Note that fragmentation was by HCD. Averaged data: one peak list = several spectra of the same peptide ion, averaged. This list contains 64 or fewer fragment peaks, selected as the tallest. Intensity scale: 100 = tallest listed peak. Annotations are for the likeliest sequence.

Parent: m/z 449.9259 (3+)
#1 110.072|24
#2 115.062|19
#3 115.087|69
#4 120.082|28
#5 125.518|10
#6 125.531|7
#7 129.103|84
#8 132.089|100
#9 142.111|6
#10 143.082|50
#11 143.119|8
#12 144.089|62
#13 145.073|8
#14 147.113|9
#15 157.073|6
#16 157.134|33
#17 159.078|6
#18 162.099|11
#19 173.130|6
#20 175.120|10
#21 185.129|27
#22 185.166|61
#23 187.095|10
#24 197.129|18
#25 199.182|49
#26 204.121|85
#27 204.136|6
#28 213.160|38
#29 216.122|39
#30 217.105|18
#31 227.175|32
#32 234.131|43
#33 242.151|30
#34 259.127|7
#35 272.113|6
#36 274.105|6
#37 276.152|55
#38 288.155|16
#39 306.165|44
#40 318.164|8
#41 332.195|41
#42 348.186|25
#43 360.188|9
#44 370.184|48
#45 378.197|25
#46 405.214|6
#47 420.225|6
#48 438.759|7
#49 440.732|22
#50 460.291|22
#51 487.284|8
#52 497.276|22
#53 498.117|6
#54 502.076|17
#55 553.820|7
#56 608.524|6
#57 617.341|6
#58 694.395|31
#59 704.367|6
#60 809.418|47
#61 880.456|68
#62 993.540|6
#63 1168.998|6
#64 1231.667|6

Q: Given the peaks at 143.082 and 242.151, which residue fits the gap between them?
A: The separation is 99.069, consistent with valine (V) at residue mass 99.068.

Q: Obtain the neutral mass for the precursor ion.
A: 1346.756 Da [(m/z − 1.00728) × 3].

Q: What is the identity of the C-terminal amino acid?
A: Lysine, written K.

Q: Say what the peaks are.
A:
147.113 → y1
204.136 → y2
332.195 → y4
460.291 → y5
694.395 → y7
809.418 → y8
405.214 → y8^2
880.456 → y9
440.732 → y9^2
993.540 → y10
497.276 → y10^2
553.820 → y11^2
143.082 → b2
242.151 → b3
129.103 → y1-H2O
115.087 → a2
274.105 → ADS internal
120.082 → immonium F

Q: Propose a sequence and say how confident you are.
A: AAVLLADSFKAGGK (99%)

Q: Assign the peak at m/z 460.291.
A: At m/z 460.291: y5, corresponding to the last 5 residues (KAGGK), charge 1+.

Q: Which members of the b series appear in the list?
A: b2 and b3.